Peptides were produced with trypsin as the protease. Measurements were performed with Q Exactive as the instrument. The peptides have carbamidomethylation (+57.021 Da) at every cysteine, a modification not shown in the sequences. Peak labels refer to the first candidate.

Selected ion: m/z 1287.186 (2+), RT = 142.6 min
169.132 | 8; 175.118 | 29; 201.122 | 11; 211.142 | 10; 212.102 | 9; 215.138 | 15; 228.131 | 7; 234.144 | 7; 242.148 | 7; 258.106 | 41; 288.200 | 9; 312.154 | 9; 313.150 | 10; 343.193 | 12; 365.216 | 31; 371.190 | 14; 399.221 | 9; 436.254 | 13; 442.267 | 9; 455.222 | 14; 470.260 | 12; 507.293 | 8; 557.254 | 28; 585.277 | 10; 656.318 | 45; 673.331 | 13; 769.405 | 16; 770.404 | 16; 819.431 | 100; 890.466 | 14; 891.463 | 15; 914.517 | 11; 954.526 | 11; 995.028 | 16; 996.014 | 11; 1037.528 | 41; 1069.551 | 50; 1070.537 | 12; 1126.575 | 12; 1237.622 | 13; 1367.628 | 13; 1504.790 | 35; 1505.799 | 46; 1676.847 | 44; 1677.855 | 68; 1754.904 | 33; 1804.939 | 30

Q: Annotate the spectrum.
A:
819.431 y8
1677.855 y17 M+1
1069.551 b11
1505.799 y15 M+1
656.318 b7
1676.847 y17
1037.528 y10
258.106 b3
1504.790 y15
1754.904 b18
365.216 y3
1804.939 y18
995.028 y20^2+
769.405 b8
891.463 y9 M+1
215.138 internal LT
371.190 b4
455.222 internal PTNAA
890.466 y9
436.254 y4
343.193 a4
1126.575 b12
470.260 b5
954.526 b10
201.122 y2-NH3
585.277 b6
211.142 internal PL
313.150 internal PTN
399.221 internal ADLV
507.293 y5

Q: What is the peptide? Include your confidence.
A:
1) AADLVDALKGDGPLTVFAPTNAAFAK, probability 0.99